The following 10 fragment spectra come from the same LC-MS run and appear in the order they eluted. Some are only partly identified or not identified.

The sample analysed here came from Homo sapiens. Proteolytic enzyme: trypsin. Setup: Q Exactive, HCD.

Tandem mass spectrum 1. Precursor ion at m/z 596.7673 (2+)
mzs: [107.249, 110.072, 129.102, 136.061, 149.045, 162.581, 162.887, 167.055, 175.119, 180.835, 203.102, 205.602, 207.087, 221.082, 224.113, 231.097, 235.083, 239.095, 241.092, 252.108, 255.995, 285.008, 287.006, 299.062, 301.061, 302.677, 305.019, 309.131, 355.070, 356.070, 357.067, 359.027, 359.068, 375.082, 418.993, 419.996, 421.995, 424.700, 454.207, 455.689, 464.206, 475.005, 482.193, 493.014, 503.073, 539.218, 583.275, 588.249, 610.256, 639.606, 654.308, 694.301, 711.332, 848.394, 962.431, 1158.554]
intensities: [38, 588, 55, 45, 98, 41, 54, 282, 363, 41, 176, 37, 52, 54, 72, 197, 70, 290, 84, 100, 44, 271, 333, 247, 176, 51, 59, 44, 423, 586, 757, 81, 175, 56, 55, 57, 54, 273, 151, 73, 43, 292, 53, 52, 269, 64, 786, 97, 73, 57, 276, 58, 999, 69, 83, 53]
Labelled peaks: 175.119: y1, 583.275: y5, 654.308: y6, 711.332: y7, 848.394: y8, 424.700: y8^2+, 962.431: y9, 231.097: b2, 482.193: b4, 539.218: b5, 610.256: b6, 694.301: y7-NH3, 203.102: a2, 588.249: p-NH3^2+, 224.113: internal NH-CO, 252.108: internal NH, 309.131: internal NHG, 110.072: immonium H
Peptide candidates: {"TENHGAPACHR": 0.99}

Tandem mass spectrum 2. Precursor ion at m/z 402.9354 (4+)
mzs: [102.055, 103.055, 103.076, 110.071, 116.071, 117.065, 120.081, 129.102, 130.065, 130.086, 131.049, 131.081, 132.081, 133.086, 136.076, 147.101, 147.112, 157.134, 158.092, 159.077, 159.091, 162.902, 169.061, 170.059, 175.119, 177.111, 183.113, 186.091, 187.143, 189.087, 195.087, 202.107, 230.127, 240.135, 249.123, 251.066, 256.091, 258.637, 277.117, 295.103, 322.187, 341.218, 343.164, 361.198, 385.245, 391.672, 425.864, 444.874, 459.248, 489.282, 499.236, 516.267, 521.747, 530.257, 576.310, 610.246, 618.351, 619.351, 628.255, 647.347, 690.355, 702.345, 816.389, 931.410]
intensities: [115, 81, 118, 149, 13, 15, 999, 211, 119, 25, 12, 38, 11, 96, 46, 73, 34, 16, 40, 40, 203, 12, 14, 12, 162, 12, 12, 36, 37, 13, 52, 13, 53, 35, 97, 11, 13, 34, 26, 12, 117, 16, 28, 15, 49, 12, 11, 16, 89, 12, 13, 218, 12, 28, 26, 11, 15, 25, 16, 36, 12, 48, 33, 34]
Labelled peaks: 175.119: y1, 322.187: y2, 459.248: y3, 230.127: y3^2+, 516.267: y4, 258.637: y4^2+, 702.345: y5, 816.389: y6, 931.410: y7, 530.257: y8^2+, 425.864: y10^3+, 444.874: y11^3+, 277.117: b2, 158.092: y1-NH3, 499.236: y4-NH3, 343.164: y5-NH3^2+, 521.747: y8-NH3^2+, 249.123: a2, 195.087: internal GH, 110.071: immonium H, 120.081: immonium F, 159.091: immonium W
Peptide candidates: {"FQ[+0.9840]GSQ[+0.9840]KDNWGHFR": 0.80, "FQ[+0.9840]GSQKDNWGHFR isolated at M+1": 0.15}

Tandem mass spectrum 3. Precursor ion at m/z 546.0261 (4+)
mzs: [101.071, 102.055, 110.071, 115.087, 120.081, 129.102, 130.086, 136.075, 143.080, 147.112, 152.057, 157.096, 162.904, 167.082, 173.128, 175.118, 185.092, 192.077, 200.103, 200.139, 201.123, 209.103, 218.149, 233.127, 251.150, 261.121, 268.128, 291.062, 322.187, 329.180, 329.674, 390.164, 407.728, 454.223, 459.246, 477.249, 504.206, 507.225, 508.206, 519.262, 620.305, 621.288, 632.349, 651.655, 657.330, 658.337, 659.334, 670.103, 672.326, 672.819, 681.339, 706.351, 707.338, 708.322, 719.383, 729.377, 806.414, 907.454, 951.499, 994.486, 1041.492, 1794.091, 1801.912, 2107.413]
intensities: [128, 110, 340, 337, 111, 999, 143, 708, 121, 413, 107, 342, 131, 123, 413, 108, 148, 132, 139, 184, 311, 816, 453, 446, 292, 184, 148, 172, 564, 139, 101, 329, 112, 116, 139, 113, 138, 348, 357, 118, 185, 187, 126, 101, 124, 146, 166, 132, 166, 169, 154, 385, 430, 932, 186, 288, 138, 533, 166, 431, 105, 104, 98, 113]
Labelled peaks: 147.112: y1, 218.149: y2, 507.225: y4, 620.305: y5, 707.338: y6, 209.103: b2, 322.187: b3, 459.246: b4, 658.337: b6, 329.674: b6^2+, 729.377: b7, 129.102: y1-H2O, 130.086: y1-NH3, 200.139: y2-H2O, 201.123: y2-NH3, 329.180: y3-H2O, 672.326: b12-H2O^2+, 672.819: b12-NH3^2+, 390.164: internal PYE, 101.071: immonium Q, 102.055: immonium E, 110.071: immonium H, 136.075: immonium Y
Peptide candidates: {"AHLHAQAKPYEN[+0.9840]ISLC[+57.0215]Q[+0.9840]AK": 0.75, "AHLHAQAKPYENISLC[+57.0215]Q[+0.9840]AK isolated at M+1": 0.15}

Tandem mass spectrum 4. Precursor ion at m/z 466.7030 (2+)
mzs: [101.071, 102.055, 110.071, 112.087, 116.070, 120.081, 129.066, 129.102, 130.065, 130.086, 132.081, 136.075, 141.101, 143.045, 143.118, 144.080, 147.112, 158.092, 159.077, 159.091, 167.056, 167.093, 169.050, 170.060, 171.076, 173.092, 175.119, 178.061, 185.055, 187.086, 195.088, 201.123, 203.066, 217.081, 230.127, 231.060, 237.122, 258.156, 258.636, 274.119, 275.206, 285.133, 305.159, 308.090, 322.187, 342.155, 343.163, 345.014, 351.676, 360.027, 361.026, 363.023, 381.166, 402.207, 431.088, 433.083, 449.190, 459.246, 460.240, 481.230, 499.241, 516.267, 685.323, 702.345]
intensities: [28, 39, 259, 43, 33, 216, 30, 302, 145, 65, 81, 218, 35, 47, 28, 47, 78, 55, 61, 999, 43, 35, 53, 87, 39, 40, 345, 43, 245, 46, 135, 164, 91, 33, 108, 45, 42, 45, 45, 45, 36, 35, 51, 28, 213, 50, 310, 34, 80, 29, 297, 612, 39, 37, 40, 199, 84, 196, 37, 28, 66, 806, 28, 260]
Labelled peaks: 175.119: y1, 322.187: y2, 459.246: y3, 516.267: y4, 258.636: y4^2+, 702.345: y5, 351.676: y5^2+, 231.060: b2, 158.092: y1-NH3, 305.159: y2-NH3, 499.241: y4-NH3, 685.323: y5-NH3, 343.163: y5-NH3^2+, 203.066: a2, 167.093: internal GH-CO, 195.088: internal GH, 285.133: internal HF, 342.155: internal GHF, 381.166: internal WGH, 110.071: immonium H, 112.087: immonium R-NH3, 120.081: immonium F, 159.091: immonium W
Peptide candidates: {"DN[+0.9840]WGHFR": 0.98}

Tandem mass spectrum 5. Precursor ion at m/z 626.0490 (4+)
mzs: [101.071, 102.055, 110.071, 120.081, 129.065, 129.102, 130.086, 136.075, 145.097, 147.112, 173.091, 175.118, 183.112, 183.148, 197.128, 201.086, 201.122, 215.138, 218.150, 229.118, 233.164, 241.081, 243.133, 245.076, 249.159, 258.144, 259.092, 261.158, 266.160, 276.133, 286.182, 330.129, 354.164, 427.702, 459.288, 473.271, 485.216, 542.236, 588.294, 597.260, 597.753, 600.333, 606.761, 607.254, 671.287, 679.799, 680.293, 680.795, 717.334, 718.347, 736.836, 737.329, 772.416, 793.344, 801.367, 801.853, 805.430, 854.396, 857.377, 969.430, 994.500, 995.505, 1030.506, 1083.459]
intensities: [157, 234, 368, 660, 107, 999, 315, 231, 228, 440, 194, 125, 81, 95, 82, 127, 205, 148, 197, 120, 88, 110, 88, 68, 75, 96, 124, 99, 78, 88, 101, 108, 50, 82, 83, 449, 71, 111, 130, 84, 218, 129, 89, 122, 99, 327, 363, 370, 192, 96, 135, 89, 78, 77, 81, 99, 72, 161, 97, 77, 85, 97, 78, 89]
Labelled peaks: 147.112: y1, 218.150: y2, 473.271: y5, 588.294: y6, 717.334: y7, 854.396: y8, 427.702: y8^2+, 1083.459: y10, 542.236: y10^2+, 606.761: y11^2+, 680.293: y12^2+, 736.836: y13^2+, 129.102: b2^2+, 600.333: b5, 772.416: b7, 258.144: b7^3+, 130.086: y1-NH3, 201.122: y2-NH3, 597.753: y11-H2O^2+, 671.287: y12-H2O^2+, 145.097: internal TA-CO, 173.091: internal TA, 215.138: internal EI-CO, 229.118: internal Q[+0.9840]V, 233.164: internal IF-CO, 243.133: internal EI, 245.076: internal DQ[+0.9840], 261.158: internal IF, 101.071: immonium Q, 102.055: immonium E, 110.071: immonium H, 120.081: immonium F, 680.795: y12^2+ M+1
Peptide candidates: {"KKDQ[+0.9840]VTAQEIFQ[+0.9840]DNHEDGPTAK": 0.75, "KKDQ[+0.9840]VTAQEIFQDN[+0.9840]HEDGPTAK": 0.20}

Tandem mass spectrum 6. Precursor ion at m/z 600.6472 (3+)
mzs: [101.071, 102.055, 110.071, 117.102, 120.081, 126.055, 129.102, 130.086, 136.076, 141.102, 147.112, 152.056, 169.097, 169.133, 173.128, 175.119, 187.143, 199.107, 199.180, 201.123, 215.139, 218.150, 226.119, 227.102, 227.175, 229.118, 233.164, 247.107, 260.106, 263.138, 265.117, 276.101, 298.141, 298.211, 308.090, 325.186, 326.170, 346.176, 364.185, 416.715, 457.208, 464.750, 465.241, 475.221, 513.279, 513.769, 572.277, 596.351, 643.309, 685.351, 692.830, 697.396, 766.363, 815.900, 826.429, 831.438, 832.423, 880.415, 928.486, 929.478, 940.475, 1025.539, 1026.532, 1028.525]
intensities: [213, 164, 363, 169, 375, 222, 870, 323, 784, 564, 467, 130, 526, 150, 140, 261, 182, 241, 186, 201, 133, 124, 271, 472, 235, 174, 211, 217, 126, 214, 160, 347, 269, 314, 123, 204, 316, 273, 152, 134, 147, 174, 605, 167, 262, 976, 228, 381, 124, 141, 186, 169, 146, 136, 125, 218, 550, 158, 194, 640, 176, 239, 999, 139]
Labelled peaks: 147.112: y1, 218.150: y2, 832.423: y7, 416.715: y7^2+, 929.478: y8, 465.241: y8^2+, 1026.532: y9, 513.769: y9^2+, 169.097: b2, 298.141: b3, 129.102: y1-H2O, 130.086: y1-NH3, 201.123: y2-NH3, 643.309: b6-H2O, 141.102: a2, 326.170: internal PQ[+0.9840]V, 346.176: internal VYT-H2O, 364.185: internal VYT, 102.055: immonium E, 136.076: immonium Y
Peptide candidates: {"APQ[+0.9840]VYTIPPPKEQ[+0.9840]MAK": 0.90}

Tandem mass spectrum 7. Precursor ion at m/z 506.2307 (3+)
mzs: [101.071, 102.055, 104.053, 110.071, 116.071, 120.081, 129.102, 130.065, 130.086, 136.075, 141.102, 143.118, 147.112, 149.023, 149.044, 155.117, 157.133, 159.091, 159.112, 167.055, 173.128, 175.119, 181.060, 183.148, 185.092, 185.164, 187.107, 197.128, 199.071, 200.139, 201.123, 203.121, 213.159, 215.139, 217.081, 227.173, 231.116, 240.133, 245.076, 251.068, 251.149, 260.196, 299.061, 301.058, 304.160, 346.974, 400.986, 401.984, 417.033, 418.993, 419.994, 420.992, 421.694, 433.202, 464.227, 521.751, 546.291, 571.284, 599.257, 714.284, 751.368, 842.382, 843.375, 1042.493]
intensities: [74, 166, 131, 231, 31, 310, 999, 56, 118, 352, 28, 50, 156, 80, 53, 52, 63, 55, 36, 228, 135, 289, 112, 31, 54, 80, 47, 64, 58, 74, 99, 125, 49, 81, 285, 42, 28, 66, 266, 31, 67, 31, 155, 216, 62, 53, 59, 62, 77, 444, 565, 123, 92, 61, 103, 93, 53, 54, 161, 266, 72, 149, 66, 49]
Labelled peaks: 175.119: y1, 599.257: y4, 714.284: y5, 842.382: y6, 421.694: y6^2+, 1042.493: y8, 521.751: y8^2+, 571.284: y9^2+, 245.076: b2, 217.081: a2, 102.055: immonium E, 104.053: immonium M, 136.075: immonium Y
Peptide candidates: {"DEMVSLKDYC[+57.0215]TR": 0.99}

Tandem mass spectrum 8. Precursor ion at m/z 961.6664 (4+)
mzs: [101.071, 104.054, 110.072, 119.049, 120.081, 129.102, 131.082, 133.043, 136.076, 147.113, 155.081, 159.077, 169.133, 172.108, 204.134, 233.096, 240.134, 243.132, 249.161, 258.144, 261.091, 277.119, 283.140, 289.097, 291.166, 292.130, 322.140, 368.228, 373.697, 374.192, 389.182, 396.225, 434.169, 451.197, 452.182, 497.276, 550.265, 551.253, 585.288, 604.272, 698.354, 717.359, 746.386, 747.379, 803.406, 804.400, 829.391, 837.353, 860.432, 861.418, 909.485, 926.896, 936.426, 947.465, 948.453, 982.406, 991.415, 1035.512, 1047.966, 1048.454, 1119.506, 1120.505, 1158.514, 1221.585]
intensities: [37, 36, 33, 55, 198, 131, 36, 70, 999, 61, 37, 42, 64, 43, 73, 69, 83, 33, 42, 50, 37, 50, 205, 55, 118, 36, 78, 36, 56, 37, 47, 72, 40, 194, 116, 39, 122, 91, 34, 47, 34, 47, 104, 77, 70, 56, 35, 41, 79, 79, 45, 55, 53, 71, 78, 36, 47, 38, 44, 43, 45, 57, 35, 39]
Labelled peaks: 147.113: y1, 204.134: y2, 291.166: y3, 451.197: y4, 550.265: y5, 746.386: y7, 373.697: y7^2+, 803.406: y8, 860.432: y9, 947.465: y10, 1119.506: y12, 926.896: y19^2+, 991.415: y20^2+, 1047.966: y21^2+, 159.077: b2, 322.140: b3, 604.272: b6, 717.359: b7, 129.102: y1-H2O, 434.169: y4-NH3, 551.253: y12-H2O^2+, 982.406: y20-H2O^2+, 131.082: a2, 155.081: internal PG, 243.132: internal LE, 283.140: internal PGQ, 289.097: internal C[+57.0215]AG, 292.130: internal AGY, 389.182: internal AYPG, 396.225: internal PGQI, 101.071: immonium Q, 104.054: immonium M, 120.081: immonium F, 133.043: immonium C(cam), 136.076: immonium Y, 1120.505: y12 M+1
Peptide candidates: {"SAYPGQITSNMFC[+57.0215]AGYLEGGKDSC[+57.0215]Q[+0.9840]GDSGGPVVC[+57.0215]SGK isolated at M+1": 0.80, "SAYPGQITSN[+0.9840]MFC[+57.0215]AGYLEGGKDSC[+57.0215]Q[+0.9840]GDSGGPVVC[+57.0215]SGK": 0.05}

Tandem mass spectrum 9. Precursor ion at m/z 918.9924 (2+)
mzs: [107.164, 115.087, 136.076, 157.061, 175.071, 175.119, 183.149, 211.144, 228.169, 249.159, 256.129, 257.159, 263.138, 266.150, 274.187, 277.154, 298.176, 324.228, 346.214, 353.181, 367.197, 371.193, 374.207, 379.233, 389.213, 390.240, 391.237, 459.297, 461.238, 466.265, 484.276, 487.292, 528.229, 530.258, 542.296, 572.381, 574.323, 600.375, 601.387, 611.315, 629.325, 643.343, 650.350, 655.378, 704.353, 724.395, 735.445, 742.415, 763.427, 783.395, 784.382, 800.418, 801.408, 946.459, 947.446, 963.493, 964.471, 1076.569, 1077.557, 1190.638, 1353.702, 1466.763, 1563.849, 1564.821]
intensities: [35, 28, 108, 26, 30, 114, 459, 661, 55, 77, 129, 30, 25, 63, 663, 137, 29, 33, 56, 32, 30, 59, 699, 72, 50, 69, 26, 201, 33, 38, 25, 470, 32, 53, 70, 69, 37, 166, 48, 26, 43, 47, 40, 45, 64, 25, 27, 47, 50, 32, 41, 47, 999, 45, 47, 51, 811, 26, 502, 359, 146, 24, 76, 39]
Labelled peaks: 175.119: y1, 274.187: y2, 389.213: y3, 704.353: y6, 801.408: y7, 964.471: y8, 1077.557: y9, 1190.638: y10, 1353.702: y11, 1563.849: y13, 175.071: b2, 371.193: b4, 484.276: b5, 257.159: y2-NH3, 783.395: y7-H2O, 784.382: y7-NH3, 946.459: y8-H2O, 947.446: y8-NH3, 157.061: b2-H2O, 256.129: b3-H2O, 353.181: b4-H2O, 466.265: b5-H2O, 629.325: b6-H2O, 742.415: b7-H2O, 183.149: internal PL-CO, 211.144: internal PL, 249.159: internal LY-CO, 277.154: internal LY, 374.207: internal PLY, 390.240: internal LYL, 461.238: internal IYPS, 487.292: internal PLYL, 528.229: internal PSVEN[+0.9840], 600.375: internal PLYLI, 136.076: immonium Y
Peptide candidates: {"SSVPLYLIYPSVEN[+0.9840]VR": 0.99}

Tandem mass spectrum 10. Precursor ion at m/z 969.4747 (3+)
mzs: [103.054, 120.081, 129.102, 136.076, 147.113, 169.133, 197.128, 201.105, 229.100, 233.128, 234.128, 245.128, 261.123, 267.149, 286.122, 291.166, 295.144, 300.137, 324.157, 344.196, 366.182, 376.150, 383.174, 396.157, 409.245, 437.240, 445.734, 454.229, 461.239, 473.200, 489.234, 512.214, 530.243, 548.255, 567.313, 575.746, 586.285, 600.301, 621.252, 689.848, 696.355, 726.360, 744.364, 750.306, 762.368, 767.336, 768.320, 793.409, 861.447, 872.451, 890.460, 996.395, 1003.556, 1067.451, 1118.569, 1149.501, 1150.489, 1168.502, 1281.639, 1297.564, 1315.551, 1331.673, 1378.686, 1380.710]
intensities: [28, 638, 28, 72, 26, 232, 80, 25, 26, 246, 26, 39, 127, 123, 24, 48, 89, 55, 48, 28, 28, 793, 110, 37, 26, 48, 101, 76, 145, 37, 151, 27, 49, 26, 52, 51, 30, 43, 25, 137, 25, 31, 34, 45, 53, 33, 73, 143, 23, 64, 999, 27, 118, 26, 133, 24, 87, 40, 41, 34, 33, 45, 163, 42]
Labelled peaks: 147.113: y1, 291.166: y3, 454.229: y4, 567.313: y5, 696.355: y6, 793.409: y7, 890.460: y8, 445.734: y8^2+, 1118.569: y10, 1281.639: y11, 1378.686: y12, 689.848: y12^2+, 861.447: y15^2+, 295.144: b2, 366.182: b3, 767.336: b7, 129.102: y1-H2O, 872.451: y8-H2O, 750.306: b7-NH3, 267.149: a2, 169.133: internal PV-CO, 197.128: internal PV, 233.128: internal PY-CO, 245.128: internal FP, 261.123: internal PY, 324.157: internal PPE, 344.196: internal FPV, 376.150: internal PYD, 437.240: internal LPPE, 489.234: internal PYDL, 586.285: internal PYDLP, 600.301: internal PPELY, 120.081: immonium F, 136.076: immonium Y
Peptide candidates: {"FFAGSQEPM[+15.9949]ATFPVPYDLPPELYGSK isolated at M+2": 0.80, "FFAGSQEPMATFP[+15.9949]VPYDLPPELYGSK isolated at M+2": 0.10}